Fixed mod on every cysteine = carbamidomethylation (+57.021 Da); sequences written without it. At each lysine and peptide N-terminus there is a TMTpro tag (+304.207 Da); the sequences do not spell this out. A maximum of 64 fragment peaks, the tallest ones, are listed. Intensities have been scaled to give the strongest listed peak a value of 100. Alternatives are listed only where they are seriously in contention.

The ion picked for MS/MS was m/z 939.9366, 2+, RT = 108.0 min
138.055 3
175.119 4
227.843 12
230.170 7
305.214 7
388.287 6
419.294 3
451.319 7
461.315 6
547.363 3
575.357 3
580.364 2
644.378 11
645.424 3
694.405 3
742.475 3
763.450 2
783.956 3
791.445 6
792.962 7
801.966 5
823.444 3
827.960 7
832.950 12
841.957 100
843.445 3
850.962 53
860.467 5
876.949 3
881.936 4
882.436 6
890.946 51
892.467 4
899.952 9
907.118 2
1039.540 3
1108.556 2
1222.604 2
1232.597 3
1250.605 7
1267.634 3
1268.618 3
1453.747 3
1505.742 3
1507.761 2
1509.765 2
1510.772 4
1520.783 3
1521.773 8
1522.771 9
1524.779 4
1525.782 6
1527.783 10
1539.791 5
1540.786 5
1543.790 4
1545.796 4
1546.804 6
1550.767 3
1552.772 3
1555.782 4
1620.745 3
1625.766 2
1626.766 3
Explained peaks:
ion	m/z
y1 +K	451.319
y2 +E	580.364
y3 +N	694.405
y4 +E	823.444
b1 +R	461.315
b2 +N	575.357
y5-H3PO4	892.467
y6-H3PO4	1039.540
b3-H3PO4	644.378
b4-H3PO4	791.445
a2	547.363
precursor-H3PO4^2	890.946
whole tag	305.214
Rank 1: RNS(+79.97)FS(+79.97)ENEK - 0.99
Modified residues: phosphorylation on S3 and phosphorylation on S5
Theoretical neutral mass: 1877.8571 Da
Error: +0.8 ppm
Share of listed intensity explained: 22%
Backbone bonds with an ion: 6 of 8
From protein: Pre-mRNA-splicing factor CWC22 homolog (CWC22, Q9HCG8)
Residues: 827-835
Organism: Homo sapiens
Residues whose order the peaks leave open: S3-S5

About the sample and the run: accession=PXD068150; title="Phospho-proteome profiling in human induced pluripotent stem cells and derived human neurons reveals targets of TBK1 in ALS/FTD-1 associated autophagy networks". The sample originates from Homo sapiens. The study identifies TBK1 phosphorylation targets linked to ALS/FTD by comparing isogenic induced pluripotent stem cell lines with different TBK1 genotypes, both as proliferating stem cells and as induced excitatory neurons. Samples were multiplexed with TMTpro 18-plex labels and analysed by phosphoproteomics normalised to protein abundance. Sample details: method: TMTpro 18-plex, Orbitrap HCD MS2. The proteins underwent trypsin digestion. The experiment used HCD for fragmentation.